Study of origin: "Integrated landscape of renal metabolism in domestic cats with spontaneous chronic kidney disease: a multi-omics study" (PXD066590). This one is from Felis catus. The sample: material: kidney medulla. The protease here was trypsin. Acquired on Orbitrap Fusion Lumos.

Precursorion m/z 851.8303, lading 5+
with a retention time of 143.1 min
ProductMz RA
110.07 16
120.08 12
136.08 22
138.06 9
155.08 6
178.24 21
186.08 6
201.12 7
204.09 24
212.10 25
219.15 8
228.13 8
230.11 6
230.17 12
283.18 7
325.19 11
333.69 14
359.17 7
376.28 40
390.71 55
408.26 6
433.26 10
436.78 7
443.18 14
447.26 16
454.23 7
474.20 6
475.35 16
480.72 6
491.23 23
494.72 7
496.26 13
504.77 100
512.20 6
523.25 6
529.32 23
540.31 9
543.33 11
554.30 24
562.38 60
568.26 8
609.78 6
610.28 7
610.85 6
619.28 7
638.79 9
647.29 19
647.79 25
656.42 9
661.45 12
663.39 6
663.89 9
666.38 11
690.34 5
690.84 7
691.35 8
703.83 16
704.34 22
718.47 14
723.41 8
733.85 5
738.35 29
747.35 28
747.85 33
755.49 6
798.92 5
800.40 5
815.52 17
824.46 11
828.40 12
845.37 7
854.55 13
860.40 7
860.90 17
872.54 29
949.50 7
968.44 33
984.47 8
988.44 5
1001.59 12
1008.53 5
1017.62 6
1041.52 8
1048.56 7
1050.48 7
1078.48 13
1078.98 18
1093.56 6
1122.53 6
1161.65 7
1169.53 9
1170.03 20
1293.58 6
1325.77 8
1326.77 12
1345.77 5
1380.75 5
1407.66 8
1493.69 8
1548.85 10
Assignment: (tmt)-GSETSHC(cam)FTGLSPETDYGVTVFVQTPNLEGPGVSVK(tmt)
Match confidence: 99%
Chemical formula: C182[13C]8H294N44[15N]2O62S
Share of listed intensity explained: 53%
Backbone bonds with an ion: 19 of 35
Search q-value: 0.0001
Species: Felis catus
Residues the ladder does not order: G1-S5, T9-G10, P13-E14, T15-D16, Y17-G18, V19-T25, P26-L28
Labelled peaks: 110.07 [H immonium], 120.08 [F immonium], 136.08 [Y immonium], 212.10 [int. GPG], 230.17 [tag ion], 325.19 [int. PNL], 376.28 [y1], 408.26 [y6^2+], 436.78 [y7^2+], 443.18 [int. PETD], 447.26 [int. VTVF], 454.23 [int. PNLE], 475.35 [y2], 494.72 [b7^2+], 562.38 [y3], 568.26 [b8^2+], 609.78 [b9-H2O^2+], 610.28 [b9-H2O^2+ isotope], 647.29 [b10^2+], 647.79 [b10^2+ isotope], 661.45 [y4], 663.39 [y11^2+], 663.89 [y11^2+ isotope], 691.35 [b5], 703.83 [b11^2+], 704.34 [b11^2+ isotope], 718.47 [y5], 738.35 [b12-H2O^2+], 747.35 [b12^2+], 747.85 [b12^2+ isotope], 815.52 [y6], 828.40 [b6], 860.40 [b14^2+], 872.54 [y7], 968.44 [b16^2+], 988.44 [b7], 1001.59 [y8], 1078.48 [b18^2+], 1078.98 [b18^2+ isotope], 1169.53 [b20-H2O^2+], 1170.03 [b20-H2O^2+ isotope], 1293.58 [b10], 1325.77 [y11], 1326.77 [y11 isotope], 1493.69 [b12]